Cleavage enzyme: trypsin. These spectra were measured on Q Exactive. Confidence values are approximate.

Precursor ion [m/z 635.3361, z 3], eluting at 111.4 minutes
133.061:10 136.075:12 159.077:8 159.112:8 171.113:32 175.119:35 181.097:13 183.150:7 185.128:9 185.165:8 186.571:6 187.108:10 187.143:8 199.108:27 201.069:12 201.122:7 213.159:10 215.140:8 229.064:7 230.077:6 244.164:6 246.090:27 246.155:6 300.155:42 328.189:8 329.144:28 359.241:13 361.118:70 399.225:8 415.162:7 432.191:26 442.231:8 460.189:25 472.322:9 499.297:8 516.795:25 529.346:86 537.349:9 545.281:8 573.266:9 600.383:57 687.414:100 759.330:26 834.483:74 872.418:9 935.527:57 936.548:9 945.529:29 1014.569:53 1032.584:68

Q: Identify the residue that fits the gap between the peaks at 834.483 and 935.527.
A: Peak-to-peak difference 101.044; matches threonine (T), residue mass 101.048.

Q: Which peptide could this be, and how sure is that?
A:
1) MNDVLADLPTFSAGLLAR, 99%

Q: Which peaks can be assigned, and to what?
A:
int SA: 159.08
int GL: 171.11
y1: 175.12
int PT-H2O: 181.10
int LA: 185.13
int VL-CO: 185.17
int PT: 199.11
int VL: 213.16
b2-NH3: 229.06
int ND: 230.08
b2: 246.09
y2: 246.16
int LAD: 300.16
int DVL: 328.19
int NDV: 329.14
y3: 359.24
b3: 361.12
int DVLA: 399.23
a4: 432.19
int NDVL: 442.23
b4: 460.19
y4: 472.32
y10(2+): 516.80
y5: 529.35
b5: 573.27
y6: 600.38
y7: 687.41
b7: 759.33
y8: 834.48
b8: 872.42
y9: 935.53
y10-H2O: 1014.57
y10: 1032.58